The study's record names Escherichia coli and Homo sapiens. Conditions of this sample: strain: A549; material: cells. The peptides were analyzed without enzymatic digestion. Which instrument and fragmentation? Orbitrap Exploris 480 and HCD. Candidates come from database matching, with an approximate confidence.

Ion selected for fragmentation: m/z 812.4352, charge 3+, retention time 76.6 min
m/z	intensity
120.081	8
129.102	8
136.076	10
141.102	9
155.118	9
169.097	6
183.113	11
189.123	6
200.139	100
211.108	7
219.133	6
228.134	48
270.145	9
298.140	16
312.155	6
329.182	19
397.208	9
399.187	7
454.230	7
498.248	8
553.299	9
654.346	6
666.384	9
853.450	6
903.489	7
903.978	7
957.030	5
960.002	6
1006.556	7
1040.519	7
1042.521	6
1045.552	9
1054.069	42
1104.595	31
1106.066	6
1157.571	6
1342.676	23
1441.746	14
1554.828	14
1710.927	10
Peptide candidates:
1. NITPAEVGVLVGKDRSSFYVNGL 0.90
Modified residues: none; Chemical formula: C109H175N29O34; Theoretical neutral mass: 2434.2856 Da; Share of listed intensity explained: 80%; Cleavages seen: 9 of 22; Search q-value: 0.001; From protein: Profilin-1 (PFN1, P07737); Protein's organism: Homo sapiens; Order not fixed by the main ion series: N1-I2, P4-V7, G8-V9, G12-K13, R15-N21, G22-L23
Identified fragments: 120.081 is immonium F; 136.076 is immonium Y; 141.102 is internal-PA-CO; 169.097 is internal-PA; 189.123 is y2; 200.139 is a2; 211.108 is b2-NH3; 228.134 is b2; 270.145 is internal-TPA; 298.140 is internal-PAE; 312.155 is b3-NH3; 329.182 is b3; 397.208 is internal-PAEV; 399.187 is internal-TPAE; 454.230 is internal-PAEVG; 553.299 is internal-PAEVGV; 1042.521 is y9; 1045.552 is y20-NH3++; 1054.069 is y20++; 1104.595 is y21++; 1157.571 is y10; 1342.676 is y12; 1441.746 is y13; 1554.828 is y14; 1710.927 is y16